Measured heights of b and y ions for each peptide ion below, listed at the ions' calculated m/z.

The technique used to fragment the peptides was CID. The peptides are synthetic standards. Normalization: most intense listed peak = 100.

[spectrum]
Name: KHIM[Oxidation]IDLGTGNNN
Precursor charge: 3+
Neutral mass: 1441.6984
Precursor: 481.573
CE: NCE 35
(190.126,1%) (b3^2)
(247.104,3%) (y2)
(263.644,1%) (b4^2)
(266.161,1%) (b2)
(320.186,2%) (b5^2)
(361.147,1%) (y3)
(377.699,10%) (b6^2)
(379.245,2%) (b3)
(418.168,2%) (y4)
(434.241,21%) (b7^2)
(462.752,14%) (b8^2)
(513.276,16%) (b9^2)
(519.216,1%) (y5)
(526.281,1%) (b4)
(541.787,5%) (b10^2)
(576.237,3%) (y6)
(598.808,37%) (b11^2)
(639.365,4%) (b5)
(655.830,100%) (b12^2)
(657.809,4%) (y12^2)
(689.321,1%) (y7)
(754.392,2%) (b6)
(804.348,1%) (y8)
(867.476,1%) (b7)
(917.432,1%) (y9)
(924.497,1%) (b8)
(1025.545,1%) (b9)
(1064.468,1%) (y10)
(1082.566,1%) (b10)
(1177.552,1%) (y11)
(1196.609,1%) (b11)

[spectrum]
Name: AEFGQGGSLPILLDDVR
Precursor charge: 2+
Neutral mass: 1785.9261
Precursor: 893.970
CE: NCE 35
(274.187,7%) (y2)
(348.155,1%) (b3)
(389.214,3%) (y3)
(405.177,1%) (b4)
(470.777,1%) (y8^2)
(504.241,14%) (y4)
(527.319,1%) (y9^2)
(533.235,4%) (b5)
(590.257,2%) (b6)
(599.346,1%) (y11^2)
(617.325,17%) (y5)
(627.856,1%) (y12^2)
(647.278,3%) (b7)
(691.886,2%) (y13^2)
(720.396,6%) (y14^2)
(730.409,27%) (y6)
(734.310,5%) (b8)
(793.930,37%) (y15^2)
(843.493,1%) (y7)
(847.394,26%) (b9)
(858.452,1%) (y16^2)
(940.546,100%) (y8)
(944.447,1%) (b10)
(1053.630,20%) (y9)
(1057.531,11%) (b11)
(1140.662,9%) (y10)
(1170.615,8%) (b12)
(1197.684,15%) (y11)
(1254.705,31%) (y12)
(1283.699,8%) (b13)
(1382.764,3%) (y13)
(1398.726,3%) (b14)
(1439.785,2%) (y14)
(1513.753,5%) (b15)
(1586.854,1%) (y15)
(1612.822,2%) (b16)

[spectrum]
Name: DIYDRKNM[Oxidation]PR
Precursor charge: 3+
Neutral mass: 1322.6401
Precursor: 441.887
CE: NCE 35
(175.119,1%) (y1)
(210.107,1%) (y3^2)
(229.118,4%) (b2)
(267.129,1%) (y4^2)
(272.172,1%) (y2)
(331.176,1%) (y5^2)
(332.158,1%) (b5^2)
(392.182,1%) (b3)
(396.206,1%) (b6^2)
(409.227,15%) (y6^2)
(419.207,1%) (y3)
(453.227,1%) (b7^2)
(466.740,5%) (y7^2)
(507.209,2%) (b4)
(526.745,1%) (b8^2)
(533.250,1%) (y4)
(548.272,100%) (y8^2)
(604.814,1%) (y9^2)
(661.345,1%) (y5)
(663.310,1%) (b5)
(791.405,1%) (b6)

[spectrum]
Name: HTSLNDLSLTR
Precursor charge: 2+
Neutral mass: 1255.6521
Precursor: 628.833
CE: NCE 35
(239.114,32%) (b2)
(276.167,2%) (y2)
(277.140,1%) (b5^2)
(295.187,1%) (y5^2)
(326.146,2%) (b3)
(334.654,1%) (b6^2)
(389.251,4%) (y3)
(391.196,1%) (b7^2)
(434.712,1%) (b8^2)
(439.230,4%) (b4)
(466.264,1%) (y8^2)
(476.283,11%) (y4)
(491.254,1%) (b9^2)
(509.780,1%) (y9^2)
(541.777,1%) (b10^2)
(553.273,4%) (b5)
(560.304,3%) (y10^2)
(589.367,65%) (y5)
(668.300,24%) (b6)
(704.394,7%) (y6)
(781.384,4%) (b7)
(818.437,20%) (y7)
(868.416,2%) (b8)
(931.521,14%) (y8)
(981.500,3%) (b9)
(1018.553,100%) (y9)
(1082.548,2%) (b10)
(1119.600,34%) (y10)

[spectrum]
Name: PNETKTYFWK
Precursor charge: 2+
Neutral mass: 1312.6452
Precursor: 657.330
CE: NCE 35
(212.103,16%) (b2)
(333.192,24%) (y2)
(341.146,28%) (b3)
(436.737,3%) (y6^2)
(442.193,15%) (b4)
(480.261,18%) (y3)
(487.261,7%) (y7^2)
(491.237,1%) (b8^2)
(551.782,3%) (y8^2)
(570.288,42%) (b5)
(584.277,11%) (b9^2)
(608.803,100%) (y9^2)
(643.324,24%) (y4)
(671.336,3%) (b6)
(744.372,52%) (y5)
(834.399,14%) (b7)
(872.466,33%) (y6)
(973.514,72%) (y7)
(981.468,38%) (b8)
(1102.557,54%) (y8)
(1167.547,44%) (b9)
(1216.600,14%) (y9)

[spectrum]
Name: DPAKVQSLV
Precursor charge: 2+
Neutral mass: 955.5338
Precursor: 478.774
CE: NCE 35
(213.087,4%) (b2)
(231.170,5%) (y2)
(256.147,1%) (b5^2)
(284.124,8%) (b3)
(318.202,12%) (y3)
(320.177,1%) (b6^2)
(337.216,1%) (y6^2)
(363.693,8%) (b7^2)
(372.734,1%) (y7^2)
(412.219,52%) (b4)
(420.235,100%) (b8^2)
(446.261,7%) (y4)
(511.287,10%) (b5)
(545.329,9%) (y5)
(639.346,37%) (b6)
(673.424,10%) (y6)
(726.378,29%) (b7)
(744.461,11%) (y7)
(839.462,44%) (b8)
(841.514,1%) (y8)

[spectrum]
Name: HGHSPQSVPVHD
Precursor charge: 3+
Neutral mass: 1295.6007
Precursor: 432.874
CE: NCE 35
(134.045,1%) (y1)
(136.055,1%) (y2^2)
(166.577,1%) (b3^2)
(195.088,6%) (b2)
(210.093,2%) (b4^2)
(234.116,9%) (y4^2)
(258.619,11%) (b5^2)
(271.104,36%) (y2)
(283.650,3%) (y5^2)
(322.649,69%) (b6^2)
(327.166,1%) (y6^2)
(332.147,5%) (b3)
(366.165,37%) (b7^2)
(370.172,3%) (y3)
(391.196,5%) (y7^2)
(415.699,40%) (b8^2)
(419.179,25%) (b4)
(439.722,25%) (y8^2)
(464.225,28%) (b9^2)
(467.225,100%) (y4)
(483.238,11%) (y9^2)
(513.759,33%) (b10^2)
(516.231,3%) (b5)
(551.767,1%) (y10^2)
(566.293,19%) (y5)
(580.278,4%) (y11^2)
(644.290,4%) (b6)
(653.325,58%) (y6)
(731.322,3%) (b7)
(781.384,4%) (y7)
(830.390,8%) (b8)
(878.437,2%) (y8)
(965.469,1%) (y9)

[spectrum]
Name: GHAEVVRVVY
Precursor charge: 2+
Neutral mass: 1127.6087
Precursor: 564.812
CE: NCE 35
(182.081,3%) (y1)
(195.088,13%) (b2)
(266.125,6%) (b3)
(281.150,3%) (y2)
(297.156,1%) (b6^2)
(367.732,1%) (y6^2)
(375.206,5%) (b7^2)
(380.218,1%) (y3)
(395.167,6%) (b4)
(424.741,39%) (b8^2)
(474.275,100%) (b9^2)
(494.236,7%) (b5)
(536.301,9%) (y9^2)
(536.319,9%) (y4)
(593.304,6%) (b6)
(635.388,10%) (y5)
(734.456,9%) (y6)
(749.405,3%) (b7)
(848.474,9%) (b8)
(863.499,13%) (y7)
(934.536,28%) (y8)
(947.542,8%) (b9)